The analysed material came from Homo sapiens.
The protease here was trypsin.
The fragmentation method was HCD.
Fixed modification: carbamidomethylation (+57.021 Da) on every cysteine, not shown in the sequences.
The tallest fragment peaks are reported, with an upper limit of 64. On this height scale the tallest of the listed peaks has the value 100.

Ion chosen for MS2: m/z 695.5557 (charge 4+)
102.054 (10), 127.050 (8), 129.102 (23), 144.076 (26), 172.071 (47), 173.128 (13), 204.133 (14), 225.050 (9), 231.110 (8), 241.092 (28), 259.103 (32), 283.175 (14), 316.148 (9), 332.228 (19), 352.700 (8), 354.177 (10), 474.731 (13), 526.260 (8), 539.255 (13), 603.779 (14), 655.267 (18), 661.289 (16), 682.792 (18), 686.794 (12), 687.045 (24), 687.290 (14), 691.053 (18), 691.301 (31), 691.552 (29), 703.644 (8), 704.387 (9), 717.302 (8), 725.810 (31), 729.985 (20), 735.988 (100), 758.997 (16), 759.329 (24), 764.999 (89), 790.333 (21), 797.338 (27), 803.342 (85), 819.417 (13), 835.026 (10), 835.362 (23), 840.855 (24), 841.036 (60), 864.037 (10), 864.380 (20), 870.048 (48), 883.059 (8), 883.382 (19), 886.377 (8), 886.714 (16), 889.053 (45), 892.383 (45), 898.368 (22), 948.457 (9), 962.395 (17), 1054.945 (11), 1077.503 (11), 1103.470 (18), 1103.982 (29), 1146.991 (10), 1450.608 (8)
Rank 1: NGSLDSPGKQDTEEDEEEDEKDKGK - 0.99
Mods: none
Monoisotopic mass: 2778.1951 Da
Observed mass: 2778.194 Da
Order not fixed by the main ion series: G8-K9, E20-D22, G24-K25
Matched peaks:
735.988,y19+++
764.999,y20+++
803.342,y21+++
841.036,y22+++
870.048,y23+++
172.071,b2
889.053,y24+++
259.103,b3
725.810,y12++
691.301,prec-NH3++++
691.552,prec-NH3++++ isotope
241.092,b3-H2O
144.076,a2
840.855,y14++
129.102,y1-H2O
898.368,y15++
790.333,y13++
332.228,y3
1103.470,y19++
691.053,prec-H2O++++
962.395,y16++
661.289,y11++
603.779,y10++
204.133,y2
283.175,PGK internal
474.731,y8++
539.255,y9++
819.417,y7
1077.503,y9
1054.945,y18++
102.054,E immonium
354.177,b4-H2O
1146.991,y20++
948.457,y8
704.387,y6
316.148,SLD internal
717.302,y12-NH3++
526.260,PGKQD internal
703.644,y18+++
352.700,y6++
231.110,a3
1450.608,y12